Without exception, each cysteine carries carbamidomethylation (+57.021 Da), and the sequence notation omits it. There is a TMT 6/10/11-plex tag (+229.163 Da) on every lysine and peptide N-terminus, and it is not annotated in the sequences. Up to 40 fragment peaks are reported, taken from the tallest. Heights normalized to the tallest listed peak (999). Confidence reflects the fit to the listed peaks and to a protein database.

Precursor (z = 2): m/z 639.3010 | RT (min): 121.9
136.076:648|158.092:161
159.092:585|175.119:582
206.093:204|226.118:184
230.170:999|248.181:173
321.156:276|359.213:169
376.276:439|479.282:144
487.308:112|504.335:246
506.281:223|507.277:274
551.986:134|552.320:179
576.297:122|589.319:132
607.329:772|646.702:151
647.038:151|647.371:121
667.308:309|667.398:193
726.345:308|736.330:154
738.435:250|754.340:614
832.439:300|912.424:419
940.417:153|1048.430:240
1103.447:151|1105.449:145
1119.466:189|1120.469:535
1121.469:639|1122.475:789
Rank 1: GGYCSWYR (prob. 0.99)
Chemical formula: C55[13C]4H81N14[15N]O15S
Error: +1.0 ppm
Organism: Homo sapiens
Observed mass: 1276.587 Da
Residues the ladder does not order: G1-Y3
Matched peaks:
imm Y	136.076
y1-NH3	158.092
imm W	159.092
y1	175.119
whole tag	230.170
y2-NH3	321.156
a3	479.282
b3	507.277
b4	667.308
a5	726.345
b5-H2O	736.330
b5	754.340
a6	912.424
b6	940.417
Likely interfering peptide: EFTPQM[Oxidation]QAAYQK, charge 3, m/z 639.34; its peaks: y1 376.276, y2 504.335, b2 506.281, b3 607.329, y3 667.398, y4 738.435, b5 832.439

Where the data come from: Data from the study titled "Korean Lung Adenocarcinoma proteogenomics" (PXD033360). The sample originates from Homo sapiens. Sample details: material: lung tissue; clinical group: never-smoker lung adenocarcinoma without EGFR or ALK alteration; extract: tryptic peptides, high-pH reversed-phase fraction, global proteome; fraction: 22. The proteins had been digested by trypsin. Instrument used: Q Exactive. Fragmentation used: HCD.